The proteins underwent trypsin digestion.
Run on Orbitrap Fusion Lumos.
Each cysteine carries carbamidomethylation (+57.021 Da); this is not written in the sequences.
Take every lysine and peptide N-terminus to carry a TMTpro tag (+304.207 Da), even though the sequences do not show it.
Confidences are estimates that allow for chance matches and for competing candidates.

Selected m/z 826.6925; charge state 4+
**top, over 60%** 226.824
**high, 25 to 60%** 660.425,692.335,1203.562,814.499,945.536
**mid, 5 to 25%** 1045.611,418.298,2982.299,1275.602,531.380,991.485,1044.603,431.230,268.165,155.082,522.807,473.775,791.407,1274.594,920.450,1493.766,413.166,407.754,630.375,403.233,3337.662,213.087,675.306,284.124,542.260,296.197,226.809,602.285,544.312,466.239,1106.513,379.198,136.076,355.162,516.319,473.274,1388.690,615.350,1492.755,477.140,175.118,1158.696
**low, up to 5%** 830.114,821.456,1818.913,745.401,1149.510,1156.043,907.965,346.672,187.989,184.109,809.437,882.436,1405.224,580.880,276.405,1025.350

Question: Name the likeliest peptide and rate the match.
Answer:
1) ILEPGMVLTVEPGLYIAPDAEVPEQYR: 99%

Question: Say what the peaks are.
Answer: 175.118 y(1); 466.239 y(3); 692.335 y(5); 346.672 y(5)(2+); 791.407 y(6); 920.450 y(7); 991.485 y(8); 1106.513 y(9); 1203.562 y(10); 602.285 y(10)(2+); 1274.594 y(11); 418.298 b(1); 531.380 b(2); 660.425 b(3); 814.499 b(5); 945.536 b(6); 1044.603 b(7); 675.306 y(5)-17; 155.082 PG internal; 213.087 PD internal; 268.165 PGL internal; 284.124 EPG internal; 355.162 PEQ internal; 413.166 PDAE internal; 431.230 PGLY internal; 544.312 PGLYI internal; 615.350 PGLYIA internal; 136.076 Imm-Y; 1275.602 y(11)+i

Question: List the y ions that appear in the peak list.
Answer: y1, y3, y5, y6, y7, y8, y9, y10 and y11.

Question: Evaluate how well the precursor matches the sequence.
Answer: Against the calculated m/z of 826.6931, the error is -0.7 ppm.

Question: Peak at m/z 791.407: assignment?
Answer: The signal at m/z 791.407 corresponds to y(6), namely the last 6 residues (VPEQYR), charge 1+.